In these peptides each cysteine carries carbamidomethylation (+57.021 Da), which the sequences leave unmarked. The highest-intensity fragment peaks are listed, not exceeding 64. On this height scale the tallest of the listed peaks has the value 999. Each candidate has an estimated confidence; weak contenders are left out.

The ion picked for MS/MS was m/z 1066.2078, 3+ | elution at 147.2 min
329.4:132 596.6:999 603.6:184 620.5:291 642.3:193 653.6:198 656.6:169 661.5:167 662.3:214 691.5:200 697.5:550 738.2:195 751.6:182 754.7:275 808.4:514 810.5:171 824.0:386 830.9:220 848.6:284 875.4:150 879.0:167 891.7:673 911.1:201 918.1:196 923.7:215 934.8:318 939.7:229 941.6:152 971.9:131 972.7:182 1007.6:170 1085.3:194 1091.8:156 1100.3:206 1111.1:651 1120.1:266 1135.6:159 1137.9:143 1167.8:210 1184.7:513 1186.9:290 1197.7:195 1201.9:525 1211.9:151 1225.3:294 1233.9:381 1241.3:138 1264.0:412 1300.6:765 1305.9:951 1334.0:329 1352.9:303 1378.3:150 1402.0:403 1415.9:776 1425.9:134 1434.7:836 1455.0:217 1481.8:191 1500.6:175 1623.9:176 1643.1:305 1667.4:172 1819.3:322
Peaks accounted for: 329.4 (y3 +GPR) | 596.6 (y6 +PGL) | 697.5 (y7 +T) | 1137.9 (y11) | 1305.9 (y13 +PA) | 653.6 (y13^2) | 891.7 (y18^2) | 1091.8 (y22^2) | 1120.1 (y23^2 +G) | 1233.9 (y25^2 +NL) | 603.6 (b5) | 1201.9 (b11) | 1415.9 (b13 +N[+0.9840]V) | 911.1 (b17^2) | 1186.9 (b23^2) | 1378.3 (b27^2) | 1434.7 (b28^2 +L) | 1007.6 (y10-NH3) | 1167.8 (y24-H2O^2) | 1352.9 (y27-H2O^2) | 1425.9 (b28-H2O^2)
Sequences that fit: {"VFDLQQNLGSVN[+0.9840]VSTGCAPALQAQTPGLGPR": "more likely than not", "VFDLQQN[+0.9840]LGSVNVSTGCAPALQAQTPGLGPR": "less likely"}
These differ only in where the modification sits.
Precursor neutral mass: 3195.602 Da

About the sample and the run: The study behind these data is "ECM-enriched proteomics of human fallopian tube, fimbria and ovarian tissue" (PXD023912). Organism of origin: Homo sapiens. Experimental condition: material: fimbria; clinical group: healthy; extract: ECM-enriched fraction. Protease for the digest: trypsin. MS used: Q Exactive. Low-resolution MS/MS; allow 0.5 m/z on fragment masses.